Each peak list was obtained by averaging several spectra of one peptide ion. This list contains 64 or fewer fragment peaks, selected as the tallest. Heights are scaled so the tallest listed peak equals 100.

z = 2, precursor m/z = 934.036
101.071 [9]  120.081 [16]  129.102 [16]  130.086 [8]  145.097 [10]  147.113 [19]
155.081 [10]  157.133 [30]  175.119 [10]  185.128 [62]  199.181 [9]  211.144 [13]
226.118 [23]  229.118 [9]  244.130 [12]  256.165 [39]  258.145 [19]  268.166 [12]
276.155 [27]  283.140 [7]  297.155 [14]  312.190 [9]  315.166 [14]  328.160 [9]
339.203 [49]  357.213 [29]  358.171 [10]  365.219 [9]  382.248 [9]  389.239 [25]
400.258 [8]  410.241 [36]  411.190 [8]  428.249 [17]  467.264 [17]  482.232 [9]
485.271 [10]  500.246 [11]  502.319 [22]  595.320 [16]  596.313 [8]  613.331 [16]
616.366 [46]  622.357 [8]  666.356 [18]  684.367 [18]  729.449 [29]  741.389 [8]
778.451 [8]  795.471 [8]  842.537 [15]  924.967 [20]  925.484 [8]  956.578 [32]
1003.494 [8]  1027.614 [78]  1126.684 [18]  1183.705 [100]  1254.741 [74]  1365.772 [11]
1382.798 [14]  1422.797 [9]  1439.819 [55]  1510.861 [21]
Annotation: 147.113 y1+ +K, 276.155 y2+ +E, 389.239 y3+ +I, 502.319 y4+ +L, 616.366 y5+ +N, 729.449 y6+ +L, 842.537 y7+ +L, 956.578 y8+ +N, 1027.614 y9+ +A, 1126.684 y10+ +V, 1183.705 y11+ +G, 1254.741 y12+ +A, 1382.798 y13+ +Q, 1439.819 y14+ +G, 1510.861 y15+ +A, 185.128 b2+ +AL, 256.165 b3+ +A, 357.213 b4+ +T, 428.249 b5+ +A, 485.271 b6+ +G, 613.331 b7+ +Q, 684.367 b8+ +A, 741.389 b9+ +G, 129.102 y1-H2O+, 130.086 y1-NH3+, 258.145 y2-H2O+, 1422.797 y14-NH3+, 339.203 b4-H2O+, 410.241 b5-H2O+, 467.264 b6-H2O+, 595.320 b7-H2O+, 666.356 b8-H2O+, 157.133 a2+, 400.258 a5+, 226.118 internal-ATA-H2O, 244.130 internal-ATA, 328.160 internal-AGQA, 358.171 internal-TAGQ, 101.071 imm(Q), 596.313 b7-H2O+ isotope
Leading candidate: ALATAGQAGVANLLNLIEK (confidence 0.99)
PTMs: none; Elemental formula: C82H143N23O26; Share of listed intensity explained: 81%; Backbone bonds with an ion: 17 of 18; Protein: L-lactate dehydrogenase (lldD, P33232); Protein positions: 335-353; Species: Escherichia coli

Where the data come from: The sample was sourced from Escherichia coli. Fragmentation: HCD.